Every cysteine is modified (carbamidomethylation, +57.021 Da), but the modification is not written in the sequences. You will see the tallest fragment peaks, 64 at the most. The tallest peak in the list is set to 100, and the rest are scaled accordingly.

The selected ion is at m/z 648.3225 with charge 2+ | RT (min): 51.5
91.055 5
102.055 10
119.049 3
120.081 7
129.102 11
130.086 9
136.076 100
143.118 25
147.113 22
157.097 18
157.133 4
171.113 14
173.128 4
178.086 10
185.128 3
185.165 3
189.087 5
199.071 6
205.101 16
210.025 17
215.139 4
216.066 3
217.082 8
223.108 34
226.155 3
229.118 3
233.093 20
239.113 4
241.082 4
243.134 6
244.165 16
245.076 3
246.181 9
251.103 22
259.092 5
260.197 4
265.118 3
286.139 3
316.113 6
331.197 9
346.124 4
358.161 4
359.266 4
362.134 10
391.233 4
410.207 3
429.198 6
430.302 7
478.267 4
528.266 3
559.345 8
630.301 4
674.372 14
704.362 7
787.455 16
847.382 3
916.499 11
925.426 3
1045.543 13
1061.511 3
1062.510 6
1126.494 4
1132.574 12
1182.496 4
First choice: YSEELDEALVK, very high
Chemical formula: C57H90N12O22
Error: +0.9 ppm
Intensity explained: 65%
Backbone bonds with an ion: 10 of 10
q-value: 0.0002
Residues whose order the peaks leave open: none
Fragment ions: 147.113 = y(1), 246.181 = y(2), 359.266 = y(3), 430.302 = y(4), 559.345 = y(5), 674.372 = y(6), 787.455 = y(7), 916.499 = y(8), 1045.543 = y(9), 1132.574 = y(10), 251.103 = b(2), 129.102 = y(1)-H2O, 130.086 = y(1)-NH3, 233.093 = b(2)-H2O, 362.134 = b(3)-H2O, 223.108 = a(2), 157.133 = AL-CO internal, 185.128 = AL internal, 189.087 = SE-CO internal, 199.071 = SE-H2O internal, 215.139 = EL-CO internal, 217.082 = SE internal, 229.118 = LD internal, 241.082 = EE-H2O internal, 243.134 = EL internal, 245.076 = DE internal, 259.092 = EE internal, 316.113 = DEA internal, 346.124 = SEE internal, 358.161 = ELD internal, 429.198 = LDEA internal, 102.055 = immonium E, 136.076 = immonium Y

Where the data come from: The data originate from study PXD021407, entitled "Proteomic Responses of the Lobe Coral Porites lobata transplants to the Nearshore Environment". The analysed material came from Porites lobata. Recorded for this sample: material: coral fragment; extract: host S9 post-mitochondrial protein fraction, tryptic digest. Digested with trypsin. Measured on Q Exactive (HCD).